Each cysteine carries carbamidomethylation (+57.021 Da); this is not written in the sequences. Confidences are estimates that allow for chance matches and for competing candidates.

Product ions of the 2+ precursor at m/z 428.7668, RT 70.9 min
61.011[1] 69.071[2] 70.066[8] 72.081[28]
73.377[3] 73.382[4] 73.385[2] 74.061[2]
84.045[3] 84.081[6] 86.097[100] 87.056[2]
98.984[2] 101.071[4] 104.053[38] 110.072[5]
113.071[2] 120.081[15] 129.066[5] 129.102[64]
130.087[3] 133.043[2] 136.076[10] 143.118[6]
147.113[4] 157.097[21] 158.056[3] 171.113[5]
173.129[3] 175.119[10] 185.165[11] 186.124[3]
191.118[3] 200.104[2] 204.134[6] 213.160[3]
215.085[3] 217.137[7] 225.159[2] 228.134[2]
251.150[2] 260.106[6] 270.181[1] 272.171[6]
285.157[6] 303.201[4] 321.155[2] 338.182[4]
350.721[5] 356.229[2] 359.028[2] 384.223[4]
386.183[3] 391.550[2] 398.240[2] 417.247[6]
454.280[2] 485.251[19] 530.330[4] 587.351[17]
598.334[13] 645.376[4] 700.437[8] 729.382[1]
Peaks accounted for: L/I immonium at 86.097, a2 at 129.102, V immonium at 72.081, b2 at 157.097, y6 at 587.351, int VL-CO at 185.165, y7 at 700.437, y2 at 204.134, K-NH3 immonium at 84.081, int LG-CO at 143.118, int GIN at 285.157, y4 at 417.247, int LG at 171.113, y7++ at 350.721, y1 at 147.113, y3 at 303.201, int GINV at 384.223, y5 at 530.330, y2-H2O at 186.124, y1-NH3 at 130.087, int VL at 213.160, int IN at 228.134, int LGIN at 398.240, N immonium at 87.056, b3 at 270.181
Candidate: GVLGINVGK - 99%
Mods: none; Intensity explained: 60%; Cleavages seen: 7 of 8; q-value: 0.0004; From protein: Dihydroorotate dehydrogenase (quinone), mitochondrial (NEMVEDRAFT_v1g171857, A7SLG1); Species: Nematostella vectensis; Measured neutral mass: 855.519 Da

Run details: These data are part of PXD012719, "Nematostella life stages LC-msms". The sample was obtained from Nematostella vectensis. Peptides were generated by digestion with trypsin. MS/MS on Q Exactive, fragmentation by HCD.